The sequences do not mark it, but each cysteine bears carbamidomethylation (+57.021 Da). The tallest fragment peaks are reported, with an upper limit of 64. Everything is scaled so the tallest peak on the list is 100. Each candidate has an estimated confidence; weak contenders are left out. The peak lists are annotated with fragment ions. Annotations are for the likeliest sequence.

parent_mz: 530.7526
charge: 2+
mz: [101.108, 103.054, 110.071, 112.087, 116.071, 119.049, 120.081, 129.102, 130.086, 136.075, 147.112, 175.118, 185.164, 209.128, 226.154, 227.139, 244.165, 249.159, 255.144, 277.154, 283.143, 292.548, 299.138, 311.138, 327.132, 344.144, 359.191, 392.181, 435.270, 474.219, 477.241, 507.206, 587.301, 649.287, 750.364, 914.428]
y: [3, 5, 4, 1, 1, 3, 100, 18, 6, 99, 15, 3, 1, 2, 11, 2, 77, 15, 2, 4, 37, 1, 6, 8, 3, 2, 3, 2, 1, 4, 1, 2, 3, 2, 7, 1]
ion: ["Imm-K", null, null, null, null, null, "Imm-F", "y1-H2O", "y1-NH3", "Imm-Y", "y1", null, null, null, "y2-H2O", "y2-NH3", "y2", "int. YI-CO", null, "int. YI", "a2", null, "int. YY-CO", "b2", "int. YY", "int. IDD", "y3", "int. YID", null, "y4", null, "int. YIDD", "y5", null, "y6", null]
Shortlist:
1. FYYIDDPK 0.99
Formula: C52H69N9O15; Theoretical neutral mass: 1059.4913 Da; Mass error: -0.6 ppm; Matched intensity: 94%; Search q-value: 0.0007; From protein: Complement C3 (C3, A6KQR3); Residues: 242-249; Neutral mass: 1059.491 Da; Residues whose order the peaks leave open: F1-Y2

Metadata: The sample derives from Rattus norvegicus. Proteins were proteolysed with trypsin.